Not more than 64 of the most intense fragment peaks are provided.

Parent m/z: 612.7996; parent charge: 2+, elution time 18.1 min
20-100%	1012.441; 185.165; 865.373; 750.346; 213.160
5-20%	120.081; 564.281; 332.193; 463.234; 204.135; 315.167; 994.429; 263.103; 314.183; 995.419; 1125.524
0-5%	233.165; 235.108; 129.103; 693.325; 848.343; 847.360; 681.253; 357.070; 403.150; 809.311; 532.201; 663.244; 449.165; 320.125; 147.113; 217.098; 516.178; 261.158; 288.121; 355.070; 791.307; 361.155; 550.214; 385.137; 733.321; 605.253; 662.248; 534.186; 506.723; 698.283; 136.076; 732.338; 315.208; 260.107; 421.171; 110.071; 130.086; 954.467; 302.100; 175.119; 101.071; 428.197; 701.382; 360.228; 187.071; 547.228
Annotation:
147.113 y1
204.135 y2
332.193 y3
463.234 y4
564.281 y5
693.325 y6
750.346 y7
865.373 y8
1012.441 y9
506.723 y9++
1125.524 y10
213.160 b2
360.228 b3
129.103 y1-H2O
130.086 y1-NH3
314.183 y3-H2O
315.167 y3-NH3
732.338 y7-H2O
733.321 y7-NH3
847.360 y8-H2O
848.343 y8-NH3
994.429 y9-H2O
995.419 y9-NH3
185.165 a2
187.071 internal-GE
233.165 internal-IF-CO
235.108 internal-FD-CO
260.107 internal-MQ
261.158 internal-IF
263.103 internal-FD
288.121 internal-GET
302.100 internal-DGE
320.125 internal-FDG
361.155 internal-TMQ
403.150 internal-DGET
449.165 internal-FDGE
101.071 Q immonium
120.081 F immonium
Peptide: VIFDGETMQGK 0.99
Modified residues: none
Formula: C53H85N13O18S
Taxon: Vibrio cholerae
Residues whose order the peaks leave open: none

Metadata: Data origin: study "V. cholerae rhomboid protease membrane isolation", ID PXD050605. Taxon: Vibrio cholerae O1 biovar El Tor str. N16961. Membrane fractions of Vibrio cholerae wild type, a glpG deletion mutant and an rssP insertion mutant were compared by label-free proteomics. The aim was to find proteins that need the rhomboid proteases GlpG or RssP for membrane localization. The digest was prepared with trypsin. Mass spectrometer: Orbitrap Fusion Lumos.